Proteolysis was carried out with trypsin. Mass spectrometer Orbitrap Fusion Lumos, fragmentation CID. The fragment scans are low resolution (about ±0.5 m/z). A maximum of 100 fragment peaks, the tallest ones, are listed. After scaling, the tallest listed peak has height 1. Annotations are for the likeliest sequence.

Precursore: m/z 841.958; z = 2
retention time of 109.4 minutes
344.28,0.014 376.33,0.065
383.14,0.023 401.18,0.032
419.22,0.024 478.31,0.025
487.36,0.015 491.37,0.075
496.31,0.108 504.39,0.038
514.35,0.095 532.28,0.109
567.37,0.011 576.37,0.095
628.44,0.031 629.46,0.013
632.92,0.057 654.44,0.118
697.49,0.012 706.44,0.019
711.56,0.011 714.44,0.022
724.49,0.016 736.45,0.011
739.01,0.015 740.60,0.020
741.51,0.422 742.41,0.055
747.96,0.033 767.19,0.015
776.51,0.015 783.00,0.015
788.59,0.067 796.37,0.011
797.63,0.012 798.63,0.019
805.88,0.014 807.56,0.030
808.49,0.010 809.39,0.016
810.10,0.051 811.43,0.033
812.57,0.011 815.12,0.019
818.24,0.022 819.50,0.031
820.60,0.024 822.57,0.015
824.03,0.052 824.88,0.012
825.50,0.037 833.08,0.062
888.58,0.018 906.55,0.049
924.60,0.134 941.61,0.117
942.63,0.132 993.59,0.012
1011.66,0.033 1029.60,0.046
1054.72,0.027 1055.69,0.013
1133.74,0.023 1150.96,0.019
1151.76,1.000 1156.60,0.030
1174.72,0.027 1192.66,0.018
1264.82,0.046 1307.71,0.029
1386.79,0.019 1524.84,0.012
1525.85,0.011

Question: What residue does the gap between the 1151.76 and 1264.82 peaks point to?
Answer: The residue matching the gap of 113.06 is leucine or isoleucine (L/I), residue mass 113.08.

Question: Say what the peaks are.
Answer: 376.33 y1; 401.18 b4-H2O; 419.22 b4; 491.37 y2; 504.39 a5; 514.35 b5-H2O; 532.28 b5; 576.37 y8²⁺; 632.92 y9²⁺; 654.44 y3; 714.44 a7; 741.51 y4; 747.96 y11²⁺; 825.50 b8-H2O; 833.08 precursor-H2O²⁺; 924.60 b9-H2O or y6-NH3; 941.61 y6; 942.63 b9; 1011.66 b10-H2O; 1029.60 b10; 1054.72 y7; 1055.69 y7+i; 1133.74 y8-H2O; 1151.76 y8; 1174.72 b11-H2O; 1192.66 b11; 1264.82 y9; 1307.71 b12

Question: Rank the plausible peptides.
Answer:
1. STTELPLTVSYDK[TMT6plex] [secure]

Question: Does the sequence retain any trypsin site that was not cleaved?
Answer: Zero missed sites.